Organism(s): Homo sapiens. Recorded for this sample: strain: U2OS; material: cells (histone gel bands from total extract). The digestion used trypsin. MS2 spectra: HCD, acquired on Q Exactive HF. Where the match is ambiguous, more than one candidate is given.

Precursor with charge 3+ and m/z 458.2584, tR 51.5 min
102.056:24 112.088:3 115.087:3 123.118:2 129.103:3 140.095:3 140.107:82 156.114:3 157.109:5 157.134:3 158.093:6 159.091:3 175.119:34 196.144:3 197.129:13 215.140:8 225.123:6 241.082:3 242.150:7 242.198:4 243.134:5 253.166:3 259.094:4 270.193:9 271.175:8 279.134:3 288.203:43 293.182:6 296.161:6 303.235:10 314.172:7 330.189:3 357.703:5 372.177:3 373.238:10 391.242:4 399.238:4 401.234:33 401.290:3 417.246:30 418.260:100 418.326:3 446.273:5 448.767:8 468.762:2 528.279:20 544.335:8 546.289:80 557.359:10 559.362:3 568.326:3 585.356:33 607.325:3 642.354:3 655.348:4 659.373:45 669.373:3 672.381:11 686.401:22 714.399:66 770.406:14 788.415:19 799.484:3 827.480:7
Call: RLMK(+56.03)ELEEIR
Estimated probability: 90%
Cleavages seen: 8 of 9
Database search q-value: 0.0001
Neutral mass: 1371.753 Da
Peaks accounted for:
  546.289 y4
  714.399 b5
  659.373 y5
  288.203 y2
  175.119 y1
  585.356 b4
  401.234 b3
  417.246 y3
  102.056 imm. E
  686.401 a5
  528.279 y4-H2O
  788.415 y6
  770.406 y6-H2O
  557.359 a4
  373.238 a3
  270.193 b2
  271.175 y2-NH3
  215.140 int EL-CO
  314.172 int K(+56.03)E
  827.480 b6
  293.182 b4 2+
  296.161 int K(+56.03)E-H2O
  225.123 int EL-H2O
  158.093 y1-NH3
  357.703 b5 2+
  157.109 y1-H2O
  243.134 int EL
  259.094 int EE
  242.198 a2
  399.238 y3-H2O
  799.484 a6
  372.177 int ELE
  568.326 b4-NH3
  330.189 y5 2+
  112.088 imm. R-NH3
  253.166 b2-NH3
  241.082 int EE-H2O